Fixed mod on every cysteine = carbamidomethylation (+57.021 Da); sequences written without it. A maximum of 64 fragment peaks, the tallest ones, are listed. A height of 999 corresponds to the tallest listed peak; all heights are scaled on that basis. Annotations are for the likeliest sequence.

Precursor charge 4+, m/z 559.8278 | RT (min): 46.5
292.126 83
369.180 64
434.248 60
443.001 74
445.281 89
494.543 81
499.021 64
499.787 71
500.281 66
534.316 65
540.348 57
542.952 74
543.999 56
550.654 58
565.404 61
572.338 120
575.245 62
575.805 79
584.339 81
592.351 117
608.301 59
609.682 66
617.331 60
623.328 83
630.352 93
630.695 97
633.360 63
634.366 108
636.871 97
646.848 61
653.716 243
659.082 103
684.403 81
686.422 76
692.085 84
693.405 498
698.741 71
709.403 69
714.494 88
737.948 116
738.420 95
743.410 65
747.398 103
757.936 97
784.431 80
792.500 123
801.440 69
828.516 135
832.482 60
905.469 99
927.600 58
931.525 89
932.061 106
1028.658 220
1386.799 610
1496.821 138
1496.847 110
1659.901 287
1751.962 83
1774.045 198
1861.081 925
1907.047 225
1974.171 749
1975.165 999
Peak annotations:
737.948,y12^2
828.516,y7
1774.045,y15
1861.081,y16
1974.171,y17
1975.165,y17 M+1
Match: YVISGNKLELYKDNLLLLK
Match confidence: 0.90
Also possible: none
Mods: none; Calculated monoisotopic mass: 2235.2879 Da; Explained intensity: 33%; Cleavages seen: 5 of 18; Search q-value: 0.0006; Measured neutral mass: 2235.282 Da; Order not shown by the fragments: Y1-V2, G5-K7, L8-K12, D13-K19

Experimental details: Derived from Chryseobacterium nematophagum. Sample conditions: material: culture supernatant (secreted proteins); genotype: wild type; time: overnight culture; extract: TCA precipitation. Cleaved with trypsin. Mass spectrometer: timsTOF HT.